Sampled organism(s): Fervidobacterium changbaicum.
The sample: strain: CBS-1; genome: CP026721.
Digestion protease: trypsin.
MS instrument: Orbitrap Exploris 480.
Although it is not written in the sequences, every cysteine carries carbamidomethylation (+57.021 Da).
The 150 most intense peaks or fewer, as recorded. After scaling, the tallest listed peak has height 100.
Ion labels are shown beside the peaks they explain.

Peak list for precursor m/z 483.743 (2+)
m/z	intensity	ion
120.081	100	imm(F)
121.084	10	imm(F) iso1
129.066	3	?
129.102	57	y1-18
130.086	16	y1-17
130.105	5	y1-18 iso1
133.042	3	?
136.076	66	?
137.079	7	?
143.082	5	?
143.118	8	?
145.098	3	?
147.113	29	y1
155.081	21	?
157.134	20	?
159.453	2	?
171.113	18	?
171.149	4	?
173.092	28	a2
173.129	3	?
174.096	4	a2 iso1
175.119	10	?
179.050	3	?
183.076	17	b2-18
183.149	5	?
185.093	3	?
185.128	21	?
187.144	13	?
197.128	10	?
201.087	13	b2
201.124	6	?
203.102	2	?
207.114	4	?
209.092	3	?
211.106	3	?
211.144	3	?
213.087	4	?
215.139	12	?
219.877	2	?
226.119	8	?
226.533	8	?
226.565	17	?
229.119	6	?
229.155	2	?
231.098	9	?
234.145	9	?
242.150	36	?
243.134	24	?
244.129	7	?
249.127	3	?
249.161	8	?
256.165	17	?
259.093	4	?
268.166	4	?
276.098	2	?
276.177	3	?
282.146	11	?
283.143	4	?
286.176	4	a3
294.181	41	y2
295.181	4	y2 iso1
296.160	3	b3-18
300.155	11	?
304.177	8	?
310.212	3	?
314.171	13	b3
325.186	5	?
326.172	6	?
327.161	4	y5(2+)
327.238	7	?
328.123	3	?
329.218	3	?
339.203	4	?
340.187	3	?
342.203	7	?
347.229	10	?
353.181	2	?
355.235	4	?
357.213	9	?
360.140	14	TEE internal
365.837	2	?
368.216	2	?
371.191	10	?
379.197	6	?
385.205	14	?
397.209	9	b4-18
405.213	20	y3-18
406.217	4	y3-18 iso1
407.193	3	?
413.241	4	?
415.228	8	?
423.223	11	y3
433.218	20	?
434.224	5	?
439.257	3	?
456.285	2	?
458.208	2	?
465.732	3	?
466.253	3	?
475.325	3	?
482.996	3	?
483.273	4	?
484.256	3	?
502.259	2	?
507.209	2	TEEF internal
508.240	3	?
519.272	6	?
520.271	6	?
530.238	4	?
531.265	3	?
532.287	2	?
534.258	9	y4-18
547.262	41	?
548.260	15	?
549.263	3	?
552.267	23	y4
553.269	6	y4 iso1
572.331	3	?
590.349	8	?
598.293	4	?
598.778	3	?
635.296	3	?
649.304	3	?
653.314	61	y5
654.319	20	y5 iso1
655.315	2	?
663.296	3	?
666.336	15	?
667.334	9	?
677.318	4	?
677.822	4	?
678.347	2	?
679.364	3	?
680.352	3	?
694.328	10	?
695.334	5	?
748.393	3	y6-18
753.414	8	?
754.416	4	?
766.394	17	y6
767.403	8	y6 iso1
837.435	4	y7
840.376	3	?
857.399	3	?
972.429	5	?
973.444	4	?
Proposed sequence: EALTEEFK
Posterior probability: 99%
Modified residues: none
Calculated monoisotopic mass: 965.4706 Da
Bond coverage: 7 of 7
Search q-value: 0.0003
Source protein: Serine hydroxymethyltransferase (glyA, A0ABX5QPU7)
Organism: Fervidobacterium changbaicum
Precursor neutral mass: 965.471 Da
Further peaks fit a co-eluting peptide: RFENFYDKLSK (3+, m/z 482.92): y2 234.145, b2 304.177, y3 347.229, b3 433.218, y4 475.325, b4 547.262, y5 590.349, b5 694.328, y6 753.414, b6 857.399